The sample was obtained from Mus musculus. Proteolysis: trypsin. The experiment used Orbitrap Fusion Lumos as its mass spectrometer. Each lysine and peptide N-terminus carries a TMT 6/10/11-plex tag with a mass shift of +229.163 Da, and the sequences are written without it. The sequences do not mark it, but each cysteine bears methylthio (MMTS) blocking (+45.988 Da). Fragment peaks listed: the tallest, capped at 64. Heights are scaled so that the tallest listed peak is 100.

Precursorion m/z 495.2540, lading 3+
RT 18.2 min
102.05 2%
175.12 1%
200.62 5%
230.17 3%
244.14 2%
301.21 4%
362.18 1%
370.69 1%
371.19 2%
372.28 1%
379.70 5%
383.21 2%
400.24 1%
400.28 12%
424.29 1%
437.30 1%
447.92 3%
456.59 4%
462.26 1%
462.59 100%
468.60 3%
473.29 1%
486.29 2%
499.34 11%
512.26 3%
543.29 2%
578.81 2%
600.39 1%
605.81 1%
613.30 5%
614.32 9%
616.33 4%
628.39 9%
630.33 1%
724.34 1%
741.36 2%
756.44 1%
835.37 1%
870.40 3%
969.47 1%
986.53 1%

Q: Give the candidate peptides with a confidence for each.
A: AVVEQTERS[Phospho]R
Estimated confidence: confident

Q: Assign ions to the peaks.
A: 102.05 -> imm(E), 175.12 -> y(1), 200.62 -> y(3)-H3PO4²⁺, 230.17 -> whole tag, 244.14 -> y(2)-H3PO4, 301.21 -> b(1), 372.28 -> a(2), 379.70 -> y(6)-H3PO4²⁺, 400.24 -> y(3)-H3PO4, 400.28 -> b(2), 462.59 -> parent-H3PO4³⁺, 499.34 -> b(3), 543.29 -> y(9)-H3PO4²⁺, 600.39 -> a(4), 628.39 -> b(4), 630.33 -> y(5)-H3PO4, 756.44 -> b(5), 986.53 -> b(7)